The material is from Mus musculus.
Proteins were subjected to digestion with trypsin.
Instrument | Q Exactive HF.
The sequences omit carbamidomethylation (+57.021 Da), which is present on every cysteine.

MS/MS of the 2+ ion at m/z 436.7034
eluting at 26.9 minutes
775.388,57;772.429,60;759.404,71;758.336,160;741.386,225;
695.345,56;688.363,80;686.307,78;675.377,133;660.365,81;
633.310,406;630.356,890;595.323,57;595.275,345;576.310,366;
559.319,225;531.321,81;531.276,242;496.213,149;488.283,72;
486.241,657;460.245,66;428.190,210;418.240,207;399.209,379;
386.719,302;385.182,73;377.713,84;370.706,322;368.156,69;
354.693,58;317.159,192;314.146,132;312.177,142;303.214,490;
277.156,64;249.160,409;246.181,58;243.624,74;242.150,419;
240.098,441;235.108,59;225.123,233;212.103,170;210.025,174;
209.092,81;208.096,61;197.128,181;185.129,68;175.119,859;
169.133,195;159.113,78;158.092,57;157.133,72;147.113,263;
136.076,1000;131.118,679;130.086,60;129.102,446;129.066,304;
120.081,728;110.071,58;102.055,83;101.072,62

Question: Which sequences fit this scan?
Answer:
1) [-17.0265]-QQFSSHR (confidence 0.99)

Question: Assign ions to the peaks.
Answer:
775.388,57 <?>;772.429,60 <?>;759.404,71 <?>;758.336,160 <?>;741.386,225 <?>;
695.345,56 <?>;688.363,80 <?>;686.307,78 <?>;675.377,133 <?>;660.365,81 <?>;
633.310,406 <y5>;630.356,890 <?>;595.323,57 <?>;595.275,345 <?>;576.310,366 <?>;
559.319,225 <?>;531.321,81 <?>;531.276,242 <?>;496.213,149 <?>;488.283,72 <?>;
486.241,657 <y4>;460.245,66 <?>;428.190,210 <prec-NH3 2+>;418.240,207 <?>;399.209,379 <y3>;
386.719,302 <?>;385.182,73 <?>;377.713,84 <?>;370.706,322 <?>;368.156,69 <?>;
354.693,58 <?>;317.159,192 <y5 2+>;314.146,132 <?>;312.177,142 <y2>;303.214,490 <?>;
277.156,64 <?>;249.160,409 <?>;246.181,58 <?>;243.624,74 <y4 2+>;242.150,419 <?>;
240.098,441 <b2>;235.108,59 <?>;225.123,233 <?>;212.103,170 <a2>;210.025,174 <?>;
209.092,81 <?>;208.096,61 <?>;197.128,181 <?>;185.129,68 <?>;175.119,859 <y1>;
169.133,195 <?>;159.113,78 <?>;158.092,57 <y1-NH3>;157.133,72 <?>;147.113,263 <?>;
136.076,1000 <?>;131.118,679 <?>;130.086,60 <?>;129.102,446 <?>;129.066,304 <?>;
120.081,728 <immonium F>;110.071,58 <immonium H>;102.055,83 <?>;101.072,62 <immonium Q>

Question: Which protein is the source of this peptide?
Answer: Rho GTPase-activating protein 21 (Arhgap21, Q6DFV3), residues 1677 to 1683.

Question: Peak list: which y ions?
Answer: y1, y2, y3, y4 and y5.